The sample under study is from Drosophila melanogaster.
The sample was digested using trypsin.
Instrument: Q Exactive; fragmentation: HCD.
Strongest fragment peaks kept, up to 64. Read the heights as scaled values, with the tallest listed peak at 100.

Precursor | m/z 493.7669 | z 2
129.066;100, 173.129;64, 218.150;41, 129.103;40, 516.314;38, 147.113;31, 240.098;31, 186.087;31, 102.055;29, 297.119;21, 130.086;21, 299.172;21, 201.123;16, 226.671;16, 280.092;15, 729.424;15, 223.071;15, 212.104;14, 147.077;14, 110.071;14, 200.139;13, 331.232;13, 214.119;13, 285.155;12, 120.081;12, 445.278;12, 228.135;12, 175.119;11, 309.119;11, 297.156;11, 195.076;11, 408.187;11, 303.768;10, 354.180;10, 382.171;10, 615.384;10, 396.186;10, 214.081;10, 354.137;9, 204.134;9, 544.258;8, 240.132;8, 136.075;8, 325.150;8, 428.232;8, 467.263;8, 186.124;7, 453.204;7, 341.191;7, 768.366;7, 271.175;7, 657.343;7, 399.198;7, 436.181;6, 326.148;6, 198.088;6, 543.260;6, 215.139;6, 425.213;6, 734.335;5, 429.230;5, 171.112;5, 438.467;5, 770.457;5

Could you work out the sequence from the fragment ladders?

Precursor record: m/z 493.7669 | charge 2+ | neutral mass 985.519 Da.

Beginning at water plus a proton (19.018), read the y ions from the C-terminus:
y1 147.113: +128.095 = K
y2 218.150: +71.037 = A
y3 331.232: +113.082 = L/I
y4 445.278: +114.046 = N
y5 516.314: +71.036 = A
y6 615.384: +99.070 = V
y 729.424: +114.040 = tentatively N, or G + G
Delta (MH+ - last y): 257.10 = possibly A + W, or C(+57.02) + P, or E + Q

From these steps alone: [257.10][114.040]VANLAK. L is written for L/I.

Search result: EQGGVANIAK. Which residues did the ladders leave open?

257.10 = EQ (calculated 257.101)
114.040 = GG (calculated 114.043)
Whole peptide: calculated 985.519 Da, measured 985.519.

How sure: 99%
Peak assignments: y1 = 147.113, y2 = 218.150, y3 = 331.232, y4 = 445.278, y5 = 516.314, y6 = 615.384, y8 = 729.424, y1-H2O = 129.103, y1-NH3 = 130.086, y2-H2O = 200.139, y2-NH3 = 201.123, b2-H2O = 240.098, b3-H2O = 297.119, b4-H2O = 354.137, b5-H2O = 453.204, a1 = 102.055, GGV internal = 214.119, GVA internal = 228.135, VAN internal = 285.155, ANI internal = 299.172